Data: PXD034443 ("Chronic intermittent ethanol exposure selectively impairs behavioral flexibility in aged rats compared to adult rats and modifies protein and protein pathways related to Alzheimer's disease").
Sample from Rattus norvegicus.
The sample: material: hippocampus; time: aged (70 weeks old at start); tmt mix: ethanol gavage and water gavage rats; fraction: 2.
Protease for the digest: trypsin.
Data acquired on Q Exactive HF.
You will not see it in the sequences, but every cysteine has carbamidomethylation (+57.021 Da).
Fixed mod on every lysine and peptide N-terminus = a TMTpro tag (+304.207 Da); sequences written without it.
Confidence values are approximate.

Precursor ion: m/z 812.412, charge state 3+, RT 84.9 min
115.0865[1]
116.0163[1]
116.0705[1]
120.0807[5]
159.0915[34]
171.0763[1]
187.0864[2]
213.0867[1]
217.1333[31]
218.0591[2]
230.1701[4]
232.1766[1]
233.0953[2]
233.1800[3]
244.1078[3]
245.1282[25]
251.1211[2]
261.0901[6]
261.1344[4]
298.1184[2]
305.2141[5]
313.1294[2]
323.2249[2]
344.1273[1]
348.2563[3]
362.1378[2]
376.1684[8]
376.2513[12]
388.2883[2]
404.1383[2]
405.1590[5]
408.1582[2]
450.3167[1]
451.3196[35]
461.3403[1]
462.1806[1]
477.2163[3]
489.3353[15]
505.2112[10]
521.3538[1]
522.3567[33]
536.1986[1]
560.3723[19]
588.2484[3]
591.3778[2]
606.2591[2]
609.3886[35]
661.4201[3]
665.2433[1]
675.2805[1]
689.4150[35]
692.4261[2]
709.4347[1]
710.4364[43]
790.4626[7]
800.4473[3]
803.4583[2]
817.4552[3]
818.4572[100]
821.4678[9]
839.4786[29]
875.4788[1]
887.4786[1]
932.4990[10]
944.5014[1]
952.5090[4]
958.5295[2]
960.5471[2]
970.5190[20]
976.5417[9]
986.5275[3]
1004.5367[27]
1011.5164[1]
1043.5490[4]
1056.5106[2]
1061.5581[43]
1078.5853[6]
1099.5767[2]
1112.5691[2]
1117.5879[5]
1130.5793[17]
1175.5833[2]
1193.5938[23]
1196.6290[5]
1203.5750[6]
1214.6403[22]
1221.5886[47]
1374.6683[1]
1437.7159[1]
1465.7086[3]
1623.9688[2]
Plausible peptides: {"ALAEEWGCPFMETSAK": "firm, 99%"}
Formula: C96[13C]14H169N21[15N]4O32S2; Theoretical neutral mass: 2434.2158 Da; Matched intensity: 89%; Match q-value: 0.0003; Source protein: Ras-related protein Rap-2 (Rap2a, A0ABK0M907)
What each peak is: 120.08 = imm F, 159.09 = imm W, 217.13 = int PF-CO, 218.06 = int GC, 233.10 = int ME-CO, 244.11 = int WG, 245.13 = int PF, 261.09 = int ME, 305.21 = tag ion, 344.13 = int MET-H2O, 348.26 = a1, 362.14 = int MET, 376.17 = int PFM, 376.25 = b1, 404.14 = int WGC, 405.16 = int CPF, 408.16 = int FME, 451.32 = y1, 461.34 = a2, 462.18 = int GCPF, 489.34 = b2, 505.21 = int PFME, 522.36 = y2, 536.20 = int CPFM, 560.37 = b3, 591.38 = y3-H2O, 606.26 = int PFMET, 609.39 = y3, 661.42 = a4, 689.42 = b4, 692.43 = y4-H2O, 710.44 = y4, 790.46 = a5, 800.45 = b5-H2O, 818.46 = b5, 821.47 = y5-H2O, 839.48 = y5, 952.51 = y6-H2O, 970.52 = y6, 976.54 = a6, 986.53 = b6-H2O, 1004.54 = b6, 1043.55 = b7-H2O, 1061.56 = b7, 1099.58 = y7-H2O, 1117.59 = y7, 1193.59 = a8, 1196.63 = y8-H2O, 1203.58 = b8-H2O, 1214.64 = y8, 1221.59 = b8, 1374.67 = y9, 1437.72 = a10, 1465.71 = b10